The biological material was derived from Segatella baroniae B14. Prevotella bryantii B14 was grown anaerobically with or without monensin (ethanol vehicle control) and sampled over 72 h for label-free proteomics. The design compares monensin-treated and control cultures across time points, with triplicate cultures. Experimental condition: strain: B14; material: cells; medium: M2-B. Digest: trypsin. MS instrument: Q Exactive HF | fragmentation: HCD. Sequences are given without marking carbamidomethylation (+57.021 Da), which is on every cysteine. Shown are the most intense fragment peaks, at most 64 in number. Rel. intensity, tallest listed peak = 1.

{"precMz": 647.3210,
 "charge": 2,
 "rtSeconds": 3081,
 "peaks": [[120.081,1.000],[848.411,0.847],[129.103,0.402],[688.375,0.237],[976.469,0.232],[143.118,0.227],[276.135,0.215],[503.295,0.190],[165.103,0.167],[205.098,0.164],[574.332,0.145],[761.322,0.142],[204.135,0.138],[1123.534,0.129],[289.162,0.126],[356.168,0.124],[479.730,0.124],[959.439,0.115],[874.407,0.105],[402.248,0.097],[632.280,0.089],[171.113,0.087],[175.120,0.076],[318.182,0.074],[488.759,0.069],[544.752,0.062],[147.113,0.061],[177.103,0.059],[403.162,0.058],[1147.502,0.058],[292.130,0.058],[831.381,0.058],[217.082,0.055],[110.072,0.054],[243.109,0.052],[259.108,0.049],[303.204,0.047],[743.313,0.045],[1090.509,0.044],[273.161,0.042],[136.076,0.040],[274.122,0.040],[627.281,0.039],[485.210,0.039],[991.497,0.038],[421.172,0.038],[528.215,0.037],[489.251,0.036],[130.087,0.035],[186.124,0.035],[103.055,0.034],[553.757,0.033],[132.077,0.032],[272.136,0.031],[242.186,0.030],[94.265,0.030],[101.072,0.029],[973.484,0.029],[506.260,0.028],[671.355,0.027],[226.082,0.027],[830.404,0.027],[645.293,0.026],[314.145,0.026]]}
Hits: {"GIFQCNATINR": "very strong, 99%"}
Elemental formula: C54H88N18O17S; Monoisotopic mass: 1292.6296 Da; Precursor error: -1.6 ppm; Matched intensity: 59%; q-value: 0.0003; Species: Segatella baroniae; Residues the ladder does not order: G1-I2
Ion assignments: immonium Q (101.072) | immonium F (120.081) | a2 (143.118) | b2 (171.113) | y1 (175.120) | y2-NH3 (272.136) | FQ internal (276.135) | y2 (289.162) | b3 (318.182) | y3 (402.248) | y8-H2O^2 (479.730) | y4 (503.295) | y9-NH3^2 (553.757) | y5 (574.332) | y6-NH3 (671.355) | y6 (688.375) | y7-NH3 (831.381) | y7 (848.411) | y8-NH3 (959.439) | y8 (976.469) | y9 (1123.534)